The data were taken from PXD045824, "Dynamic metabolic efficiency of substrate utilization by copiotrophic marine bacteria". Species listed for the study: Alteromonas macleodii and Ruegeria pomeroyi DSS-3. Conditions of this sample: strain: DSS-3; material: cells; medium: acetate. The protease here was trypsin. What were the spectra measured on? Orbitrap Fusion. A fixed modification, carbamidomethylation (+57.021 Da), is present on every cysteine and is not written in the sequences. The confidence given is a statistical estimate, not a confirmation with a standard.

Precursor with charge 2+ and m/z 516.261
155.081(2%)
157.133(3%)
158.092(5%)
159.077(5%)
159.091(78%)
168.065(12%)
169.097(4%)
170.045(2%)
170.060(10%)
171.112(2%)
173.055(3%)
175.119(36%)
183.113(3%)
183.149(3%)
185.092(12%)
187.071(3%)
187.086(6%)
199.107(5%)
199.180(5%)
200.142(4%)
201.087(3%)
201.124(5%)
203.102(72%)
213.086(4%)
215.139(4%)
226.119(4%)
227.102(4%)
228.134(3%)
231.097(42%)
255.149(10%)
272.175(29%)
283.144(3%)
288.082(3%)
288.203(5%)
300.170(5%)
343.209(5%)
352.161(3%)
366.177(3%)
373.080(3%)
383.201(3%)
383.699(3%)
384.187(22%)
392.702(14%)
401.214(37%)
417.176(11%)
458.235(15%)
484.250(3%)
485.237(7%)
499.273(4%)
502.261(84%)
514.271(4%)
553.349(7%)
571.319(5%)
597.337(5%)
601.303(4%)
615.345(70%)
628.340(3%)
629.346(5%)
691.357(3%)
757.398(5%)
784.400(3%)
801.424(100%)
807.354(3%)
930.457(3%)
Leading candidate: TEWITPER
Est. probability: 99%
Other contenders: none found
Formula: C46H70N12O15; Intensity explained: 78%; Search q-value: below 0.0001; Taxon: Ruegeria pomeroyi
Annotated peaks: 158.092 (y1-NH3); 159.091 (imm(W)); 171.112 (internal-TP-CO); 175.119 (y1); 199.107 (internal-TP); 203.102 (a2); 213.086 (b2-H2O); 215.139 (internal-IT); 227.102 (internal-PE); 231.097 (b2); 272.175 (internal-WI-CO); 300.170 (internal-WI); 383.201 (y3-H2O); 384.187 (y3-NH3); 392.702 (y6-NH3^2+); 401.214 (y3); 417.176 (b3); 484.250 (y4-H2O); 485.237 (y4-NH3); 502.261 (y4); 597.337 (y5-H2O); 615.345 (y5); 784.400 (y6-NH3); 801.424 (y6); 930.457 (y7)